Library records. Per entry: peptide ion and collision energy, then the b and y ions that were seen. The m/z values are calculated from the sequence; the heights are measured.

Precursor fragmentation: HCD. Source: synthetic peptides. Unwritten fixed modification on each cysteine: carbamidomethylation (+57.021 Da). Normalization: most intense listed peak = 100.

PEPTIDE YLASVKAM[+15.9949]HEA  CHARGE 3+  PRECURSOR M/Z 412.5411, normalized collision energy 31
219.098 8 y2+
277.155 43 b2+
348.192 10 b3+
351.666 36 y6++
356.156 57 y3+
401.200 25 y7++
435.224 6 b4+
444.716 66 y8++
480.234 100 y9++
503.192 21 y4+
536.776 20 y10++
574.229 60 y5+
702.324 72 y6+
801.392 19 y7+
888.424 28 y8+
959.461 5 y9+

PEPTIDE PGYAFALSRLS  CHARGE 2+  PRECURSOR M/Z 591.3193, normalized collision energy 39
155.081 100 b2+
318.145 63 b3+
375.235 6 y3+
389.182 22 b4+
462.267 18 y4+
482.256 4 b9++
575.351 33 y5+
607.287 2 b6+
646.388 64 y6+
793.457 73 y7+
864.494 63 y8+
1027.557 28 y9+
1084.579 65 y10+

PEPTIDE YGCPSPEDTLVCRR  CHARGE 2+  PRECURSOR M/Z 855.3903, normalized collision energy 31
175.119 30 y1+
221.092 6 b2+
331.220 4 y2+
381.123 53 b3+
460.243 11 y7++
491.251 6 y3+
565.208 12 b5+
573.290 39 y9++
665.333 72 y11++
745.348 34 y12++
773.859 14 y13++
791.303 15 b7+
804.451 100 y6+
906.330 51 b8+
919.478 11 y7+
1145.573 7 y9+
1232.605 4 y10+
1329.658 8 y11+
1535.662 15 b13+

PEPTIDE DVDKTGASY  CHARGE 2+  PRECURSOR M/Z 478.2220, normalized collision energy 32
182.081 100 y1+
215.103 20 b2+
269.113 31 y2+
458.225 2 b4+
498.219 9 y5+
559.272 3 b5+
616.294 4 b6+
626.314 10 y6+
687.331 8 b7+
741.341 71 y7+
774.363 4 b8+

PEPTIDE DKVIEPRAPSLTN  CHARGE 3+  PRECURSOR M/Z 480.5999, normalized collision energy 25
133.061 100 y1+
234.108 30 y2+
244.129 15 b2+
343.198 16 b3+
419.743 5 b7++
455.261 2 b8++
456.282 6 b4+
503.788 2 b9++
547.304 36 b10++
585.324 9 b5+
598.835 2 y11++
603.846 62 b11++
654.370 64 b12++
1093.600 3 b10+
1206.684 3 b11+

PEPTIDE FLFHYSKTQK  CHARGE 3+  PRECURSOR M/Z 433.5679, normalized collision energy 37
147.113 31 y1+
261.160 14 b2+
275.171 16 y2+
376.219 51 y3+
446.238 88 y7++
462.242 12 b7++
504.314 16 y4+
512.766 2 b8++
519.772 14 y8++
545.287 3 b4+
576.314 5 y9++
591.346 55 y5+
754.409 100 y6+
891.468 17 y7+
1038.537 3 y8+

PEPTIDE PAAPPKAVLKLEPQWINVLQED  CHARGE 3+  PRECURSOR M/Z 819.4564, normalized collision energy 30
134.045 55 y1+
169.097 30 b2+
240.134 41 b3+
263.087 36 y2+
337.187 9 b4+
391.146 41 y3+
487.313 5 b10++
504.230 12 y4+
543.855 3 b11++
562.335 5 b6+
608.377 19 b12++
633.372 8 b7+
720.932 25 b14++
732.440 14 b8+
813.972 42 b15++
845.524 14 b9+
870.514 38 b16++
927.535 100 b17++
977.070 100 b18++
1033.612 38 b19++
1086.703 9 b11+
1097.641 19 b20++
1215.746 22 b12+

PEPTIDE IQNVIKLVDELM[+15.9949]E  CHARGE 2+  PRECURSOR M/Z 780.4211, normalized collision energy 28
148.060 4 y1+
242.150 53 b2+
295.096 100 y2+
356.193 29 b3+
408.180 22 y3+
455.261 36 b4+
512.313 1 b9++
537.222 2 y4+
568.345 18 b5+
576.835 16 b10++
633.377 10 b11++
652.249 10 y5+
696.440 3 b6+
706.895 7 b12++
723.879 2 y12++
751.318 4 y6+
809.524 12 b7+
864.402 4 y7+
908.593 24 b8+
992.497 14 y8+
1023.620 10 b9+
1105.581 22 y9+
1152.662 20 b10+
1204.649 6 y10+
1265.746 22 b11+
1318.692 26 y11+

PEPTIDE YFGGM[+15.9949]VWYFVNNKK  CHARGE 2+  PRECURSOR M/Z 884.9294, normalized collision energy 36
147.113 42 y1+
275.208 31 y2+
311.139 40 b2+
368.160 29 b3+
389.251 35 y3+
503.294 88 y4+
602.362 46 y5+
749.430 69 y6+
912.494 100 y7+
1098.573 96 y8+
1197.641 12 y9+

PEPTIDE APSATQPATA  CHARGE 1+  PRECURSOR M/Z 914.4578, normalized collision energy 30
169.097 25 b2+
191.103 11 y2+
256.129 29 b3+
327.166 22 b4+
359.193 73 y4+
428.214 28 b5+
487.251 14 y5+
556.273 100 b6+
653.325 8 b7+
724.362 12 b8+
825.410 8 b9+

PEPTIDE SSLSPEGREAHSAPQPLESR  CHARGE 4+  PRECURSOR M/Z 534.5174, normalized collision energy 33
175.071 22 b2+
175.119 8 y1+
262.151 23 y2+
288.155 3 b3+
301.169 17 y5++
375.187 8 b4+
391.194 20 y3+
413.725 20 y7++
449.243 2 y8++
504.278 13 y4+
512.246 8 b15+++
576.276 7 b11++
582.292 5 b17+++
587.627 17 y16+++
601.330 100 y5+
616.638 11 y17+++
619.792 3 b12++
625.306 5 b18+++
654.333 6 y18+++
655.310 6 b13++
683.343 2 y19+++
703.837 3 b14++
729.389 6 y6+
739.379 2 y13++
767.866 12 b15++
826.442 43 y7+
832.411 4 y15++
872.934 3 b17++
880.937 16 y16++
897.479 6 y8+
924.453 6 y17++
984.511 6 y9+
1014.485 2 b10+

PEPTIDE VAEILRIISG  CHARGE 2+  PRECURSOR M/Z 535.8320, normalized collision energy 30
163.071 45 y2+
171.113 62 b2+
300.155 43 b3+
341.716 12 b6++
398.258 15 b7++
545.341 18 y5+
658.425 60 y6+
682.425 15 b6+
771.509 47 y7+
795.509 55 b7+
900.551 100 y8+
908.593 38 b8+
971.588 38 y9+